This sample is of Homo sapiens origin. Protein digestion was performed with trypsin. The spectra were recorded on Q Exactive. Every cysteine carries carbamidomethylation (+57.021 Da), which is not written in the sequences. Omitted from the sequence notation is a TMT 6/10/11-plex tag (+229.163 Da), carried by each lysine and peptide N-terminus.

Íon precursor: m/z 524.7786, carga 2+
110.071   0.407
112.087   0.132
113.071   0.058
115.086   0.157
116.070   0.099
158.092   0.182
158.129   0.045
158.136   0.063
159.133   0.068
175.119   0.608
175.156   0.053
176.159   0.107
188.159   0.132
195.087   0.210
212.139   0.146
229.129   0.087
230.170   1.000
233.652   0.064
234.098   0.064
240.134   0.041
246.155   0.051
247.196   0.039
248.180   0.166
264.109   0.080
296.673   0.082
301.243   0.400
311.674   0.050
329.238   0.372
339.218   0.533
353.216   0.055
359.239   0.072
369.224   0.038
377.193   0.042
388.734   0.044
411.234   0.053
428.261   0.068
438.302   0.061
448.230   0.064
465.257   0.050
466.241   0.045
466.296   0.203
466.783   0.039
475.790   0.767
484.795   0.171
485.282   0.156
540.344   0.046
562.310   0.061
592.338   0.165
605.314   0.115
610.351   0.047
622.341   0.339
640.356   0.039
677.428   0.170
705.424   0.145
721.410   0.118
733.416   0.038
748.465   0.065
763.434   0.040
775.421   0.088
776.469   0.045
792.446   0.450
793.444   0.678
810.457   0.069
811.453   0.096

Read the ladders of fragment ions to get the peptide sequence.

Since the precursor at m/z 524.7786 has charge 2+, its neutral mass is 1047.543 Da.

y ladder from the C-terminus, baseline water + proton = 19.018:
y1 175.119: +156.101 = R
y2 246.155: +71.036 = A
y3 359.239: +113.084 = L/I
Remainder from the last y ion to MH+: 689.31 = a gap, left open

b series, read from the N-terminus, beginning at a proton (1.007):
b1 329.238: +328.231 = V with the terminal +229.16
b2 466.296: +137.058 = H

b 466.296 plus y 359.239 differs from the neutral mass plus two protons by 224.02 = a gap, left open

Combined: VH[224.02]LAR. These steps give only the mass of each gap. Mass does not tell L from I, so L stands for either.

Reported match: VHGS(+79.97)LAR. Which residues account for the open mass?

GS(+79.97) accounts for the 224.02 gap (calc. 224.020).
Its calculated mass is 1047.543 Da, and the precursor gives 1047.543.

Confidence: 0.99
Annotation: 175.119 is y1, 246.155 is y2, 359.239 is y3, 329.238 is b1, 466.296 is b2, 158.092 is y1-NH3, 229.129 is y2-NH3, 428.261 is y4-H3PO4, 485.282 is y5-H3PO4, 622.341 is y6-H3PO4, 311.674 is y6-H3PO4(2+), 592.338 is b4-H3PO4, 296.673 is b4-H3PO4(2+), 705.424 is b5-H3PO4, 353.216 is b5-H3PO4(2+), 388.734 is b6-H3PO4(2+), 301.243 is a1, 438.302 is a2, 475.790 is prec-H3PO4(2+), 195.087 is HG internal, 110.071 is imm. H, 112.087 is imm. R-NH3, 230.170 is intact tag